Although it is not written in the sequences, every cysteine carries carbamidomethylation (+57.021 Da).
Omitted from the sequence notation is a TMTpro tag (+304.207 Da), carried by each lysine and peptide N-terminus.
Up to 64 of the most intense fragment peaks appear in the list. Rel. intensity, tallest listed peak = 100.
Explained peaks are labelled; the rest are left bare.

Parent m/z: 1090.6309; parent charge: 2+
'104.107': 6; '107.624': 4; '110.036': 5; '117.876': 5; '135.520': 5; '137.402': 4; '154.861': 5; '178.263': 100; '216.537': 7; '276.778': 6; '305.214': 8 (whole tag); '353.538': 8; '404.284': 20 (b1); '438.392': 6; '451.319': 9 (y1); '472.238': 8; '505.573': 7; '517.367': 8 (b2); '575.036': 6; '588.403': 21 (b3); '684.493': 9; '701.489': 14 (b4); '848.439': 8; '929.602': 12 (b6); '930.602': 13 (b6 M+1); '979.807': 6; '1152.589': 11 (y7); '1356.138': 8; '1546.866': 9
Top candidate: VLALLDVPDMTQEK
Match probability: 99%
Precursor error: +2.4 ppm
Share of listed intensity explained: 34%
Cleavages seen: 7 of 13
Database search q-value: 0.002
Organism: Mus musculus
Observed mass: 2179.247 Da

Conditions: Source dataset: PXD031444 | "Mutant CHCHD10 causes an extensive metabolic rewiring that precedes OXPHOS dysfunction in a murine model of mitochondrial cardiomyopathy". Derived from Mus musculus. Sample details: material: heart. Proteolysis: trypsin. Acquired on Orbitrap Fusion Lumos with HCD.